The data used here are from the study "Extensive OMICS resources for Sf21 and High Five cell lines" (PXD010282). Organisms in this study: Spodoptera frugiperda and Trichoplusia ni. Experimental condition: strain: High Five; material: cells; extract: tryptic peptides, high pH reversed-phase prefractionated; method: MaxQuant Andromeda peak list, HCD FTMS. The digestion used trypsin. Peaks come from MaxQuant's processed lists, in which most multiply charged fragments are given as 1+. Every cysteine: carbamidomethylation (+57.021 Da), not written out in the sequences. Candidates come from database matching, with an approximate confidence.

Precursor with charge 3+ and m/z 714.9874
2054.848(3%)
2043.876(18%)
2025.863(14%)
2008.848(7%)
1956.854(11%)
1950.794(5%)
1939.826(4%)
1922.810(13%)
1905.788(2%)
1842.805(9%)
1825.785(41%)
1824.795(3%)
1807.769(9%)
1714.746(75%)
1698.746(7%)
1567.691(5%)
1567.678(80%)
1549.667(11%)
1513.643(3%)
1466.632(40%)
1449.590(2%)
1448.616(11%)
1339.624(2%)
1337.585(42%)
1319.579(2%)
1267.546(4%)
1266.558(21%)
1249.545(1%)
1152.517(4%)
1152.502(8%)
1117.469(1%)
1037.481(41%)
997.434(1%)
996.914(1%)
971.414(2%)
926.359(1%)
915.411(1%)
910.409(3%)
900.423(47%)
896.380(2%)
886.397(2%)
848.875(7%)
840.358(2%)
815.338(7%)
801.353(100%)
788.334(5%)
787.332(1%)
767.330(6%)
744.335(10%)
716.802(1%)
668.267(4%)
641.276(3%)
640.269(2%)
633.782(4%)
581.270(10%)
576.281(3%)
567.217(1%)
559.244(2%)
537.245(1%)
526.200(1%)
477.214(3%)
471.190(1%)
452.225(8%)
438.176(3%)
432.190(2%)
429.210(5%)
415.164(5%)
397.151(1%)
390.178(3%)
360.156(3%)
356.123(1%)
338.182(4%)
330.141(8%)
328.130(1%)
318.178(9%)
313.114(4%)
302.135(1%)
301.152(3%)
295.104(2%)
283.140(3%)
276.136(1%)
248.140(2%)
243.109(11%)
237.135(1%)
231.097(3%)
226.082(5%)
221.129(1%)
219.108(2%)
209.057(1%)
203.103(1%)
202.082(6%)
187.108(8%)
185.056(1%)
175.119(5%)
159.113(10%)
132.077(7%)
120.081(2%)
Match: VSNQFTEANDHVGYENYR
Probability correct: 99%
Formula: C92H131N27O33 | Matched intensity: 81% | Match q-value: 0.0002 | Precursor neutral mass: 2141.940 Da
Peaks accounted for: imm F = 120.08, a2 = 159.11, y1 = 175.12, b2 = 187.11, SN internal = 202.08, TE-CO internal = 203.10, TE internal = 231.10, HV internal = 237.14, NQ internal = 243.11, QF-CO internal = 248.14, QF internal = 276.14, b3-H2O = 283.14, b3 = 301.15, TEA internal = 302.14, SNQ internal = 330.14, y2 = 338.18, NQF internal = 390.18, b4 = 429.21, ANDH internal = 438.18, y3 = 452.23, b5-NH3 = 559.24, b5 = 576.28, y4 = 581.27, y10++ = 633.78, y5 = 744.34, y6 = 801.35, y14-H2O++ = 848.88, y7 = 900.42, y8 = 1037.48, y9 = 1152.50, y10 = 1266.56, y11-H2O = 1319.58, y11 = 1337.59, y12-H2O = 1448.62, y12-NH3 = 1449.59, y12 = 1466.63, y13-H2O = 1549.67, y13 = 1567.68, y14 = 1714.75, y15-H2O = 1824.80, y15-NH3 = 1825.79, y15 = 1842.81, y16-NH3 = 1939.83, y16 = 1956.85, y17-H2O = 2025.86, y17 = 2043.88